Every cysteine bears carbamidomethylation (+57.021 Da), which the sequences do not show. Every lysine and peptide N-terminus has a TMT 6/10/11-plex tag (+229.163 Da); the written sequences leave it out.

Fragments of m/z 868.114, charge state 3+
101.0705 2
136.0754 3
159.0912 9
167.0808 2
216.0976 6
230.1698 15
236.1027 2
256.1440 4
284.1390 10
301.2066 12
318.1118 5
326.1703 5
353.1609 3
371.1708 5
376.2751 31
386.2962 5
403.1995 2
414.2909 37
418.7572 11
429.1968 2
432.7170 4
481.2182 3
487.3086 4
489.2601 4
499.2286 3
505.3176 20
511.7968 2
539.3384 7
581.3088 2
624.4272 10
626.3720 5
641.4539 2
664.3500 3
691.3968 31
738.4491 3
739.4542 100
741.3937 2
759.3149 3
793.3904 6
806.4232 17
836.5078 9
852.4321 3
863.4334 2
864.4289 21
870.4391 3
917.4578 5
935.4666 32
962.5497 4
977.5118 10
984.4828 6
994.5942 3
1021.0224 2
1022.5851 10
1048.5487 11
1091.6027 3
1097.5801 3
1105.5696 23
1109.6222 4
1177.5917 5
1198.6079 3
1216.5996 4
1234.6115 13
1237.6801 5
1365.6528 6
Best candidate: AIPLDPWSQMEGIEDWEK
Confidence: secure
PTMs: only the fixed ones
Chemical formula: C113[13C]8H182N24[15N]2O35S
Theoretical neutral mass: 2601.3191 Da
Intensity explained: 79%
Bonds covered: 16 of 17
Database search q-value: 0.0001
Peak identities: 101.0705 is immonium Q | 159.0912 is immonium W | 216.0976 is int. SQ | 230.1698 is intact tag | 256.1440 is int. PW-CO | 284.1390 is int. PW | 301.2066 is b(1) | 318.1118 is int. MEG | 326.1703 is int. PLD | 353.1609 is int. PWS-H2O | 371.1708 is int. PWS | 376.2751 is y(1) | 386.2962 is a(2) | 414.2909 is b(2) | 429.1968 is int. EGIE | 487.3086 is y(2)-H2O | 499.2286 is int. PWSQ | 505.3176 is y(2) | 624.4272 is b(4) | 691.3968 is y(3) | 739.4542 is b(5) | 759.3149 is int. PWSQME | 806.4232 is y(4) | 836.5078 is b(6) | 917.4578 is y(5)-H2O | 935.4666 is y(5) | 994.5942 is a(7) | 1022.5851 is b(7) | 1048.5487 is y(6) | 1091.6027 is b(8)-H2O | 1105.5696 is y(7) | 1109.6222 is b(8) | 1216.5996 is y(8)-H2O | 1234.6115 is y(8) | 1237.6801 is b(9) | 1365.6528 is y(9)

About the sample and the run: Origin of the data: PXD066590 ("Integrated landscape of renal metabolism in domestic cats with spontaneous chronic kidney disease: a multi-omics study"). The specimen is from Felis catus. Sample details: material: kidney medulla. Protein cleavage by trypsin. The instrument in this experiment was Orbitrap Fusion Lumos.